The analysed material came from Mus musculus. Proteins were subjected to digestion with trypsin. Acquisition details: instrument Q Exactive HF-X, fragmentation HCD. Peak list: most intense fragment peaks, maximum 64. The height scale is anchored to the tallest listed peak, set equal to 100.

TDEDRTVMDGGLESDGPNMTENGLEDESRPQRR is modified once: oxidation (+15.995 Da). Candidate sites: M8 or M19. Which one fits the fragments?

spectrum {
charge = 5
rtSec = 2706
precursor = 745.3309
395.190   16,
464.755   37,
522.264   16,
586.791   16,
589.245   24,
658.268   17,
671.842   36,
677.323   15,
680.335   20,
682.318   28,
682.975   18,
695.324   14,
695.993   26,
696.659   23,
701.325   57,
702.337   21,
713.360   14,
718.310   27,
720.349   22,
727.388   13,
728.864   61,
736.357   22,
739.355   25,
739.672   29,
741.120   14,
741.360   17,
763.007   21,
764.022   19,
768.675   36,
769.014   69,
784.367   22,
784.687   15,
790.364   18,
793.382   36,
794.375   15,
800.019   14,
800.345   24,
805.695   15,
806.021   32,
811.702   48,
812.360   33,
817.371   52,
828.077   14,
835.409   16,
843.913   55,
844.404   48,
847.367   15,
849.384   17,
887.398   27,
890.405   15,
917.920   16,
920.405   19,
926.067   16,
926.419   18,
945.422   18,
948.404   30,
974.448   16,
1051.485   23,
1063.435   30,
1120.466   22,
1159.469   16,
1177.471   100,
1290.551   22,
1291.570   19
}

M19 is the modified position, so the peptide reads TDEDRTVMDGGLESDGPNM[+15.9949]TENGLEDESRPQRR. The observation of y18+++ at 701.325, y21+++ at 811.702 and b11 at 1177.471 is consistent with M19 and inconsistent with M8.

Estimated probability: 99%
Peaks accounted for:
y7++: 464.755
y8++: 522.264
y9++: 586.791
y11++: 671.842
y12++: 728.864
y13++: 793.382
y14++: 843.913
y16++: 974.448
y17+++: 682.318
y18++: 1051.485
y18+++: 701.325
y19+++: 739.672
y20+++: 768.675
y21+++: 811.702
y22+++: 849.384
y24+++: 887.398
b6: 718.310
b7: 817.371
b8: 948.404
b9: 1063.435
b10: 1120.466
b11: 1177.471
b11++: 589.245
b12: 1290.551
y12-NH3++: 720.349
y13-H2O++: 784.367
y14-NH3++: 835.409
b7-NH3: 800.345
b11-H2O: 1159.469
y20+++ isotope: 769.014